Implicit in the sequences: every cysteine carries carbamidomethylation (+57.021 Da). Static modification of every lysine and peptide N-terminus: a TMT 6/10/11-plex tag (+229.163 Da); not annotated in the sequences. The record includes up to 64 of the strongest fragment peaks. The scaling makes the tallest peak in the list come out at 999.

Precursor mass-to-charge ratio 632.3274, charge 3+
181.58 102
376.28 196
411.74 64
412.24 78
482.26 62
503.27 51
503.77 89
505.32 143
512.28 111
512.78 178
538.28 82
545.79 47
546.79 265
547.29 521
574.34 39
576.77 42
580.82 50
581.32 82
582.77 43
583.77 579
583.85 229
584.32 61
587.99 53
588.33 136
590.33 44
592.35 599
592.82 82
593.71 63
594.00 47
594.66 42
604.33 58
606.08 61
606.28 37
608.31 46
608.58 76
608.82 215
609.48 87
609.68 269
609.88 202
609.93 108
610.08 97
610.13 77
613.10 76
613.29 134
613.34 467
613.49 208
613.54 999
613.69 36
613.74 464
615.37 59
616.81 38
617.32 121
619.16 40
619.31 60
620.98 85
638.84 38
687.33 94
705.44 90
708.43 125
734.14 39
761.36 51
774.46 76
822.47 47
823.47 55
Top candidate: DHLINSNS[Phospho]ISEK (60%) / DHLINS[Phospho]NSISEK (40%)
Source protein: Bromodomain protein, putative (PF3D7_1234100, Q8I581) | Protein positions: 3862-3873 | Protein's organism: Plasmodium falciparum
Peak identities for the leading candidate: y1 376.28 | b5^2 411.74 | b2 482.26 | b7-H2O^2 503.27 | y2 505.32 | b7^2 512.28 | b8-H3PO4^2 546.79 | y3-H2O 574.34 | y3 592.35 | y4 705.44 | b4 708.43 | y5-H3PO4 774.46 | b5 822.47

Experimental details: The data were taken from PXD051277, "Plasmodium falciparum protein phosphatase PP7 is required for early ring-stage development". Biological source: Plasmodium falciparum 3D7. The sample: strain: 3D7 DiCre PP7-HA:loxP; material: schizonts (saponin-lysed parasite pellet); medium: RPMI 1640 with Albumax II in human erythrocytes; extract: SMOAC phosphopeptide enrichment, basic reversed-phase fractionation; tmt channels: vehicle (DMSO) vs rapamycin-induced PP7 disruption, 5 each; fraction: fraction 4. Digestion protease: trypsin. Peptides were fragmented with CID and the spectra were recorded on Orbitrap Eclipse.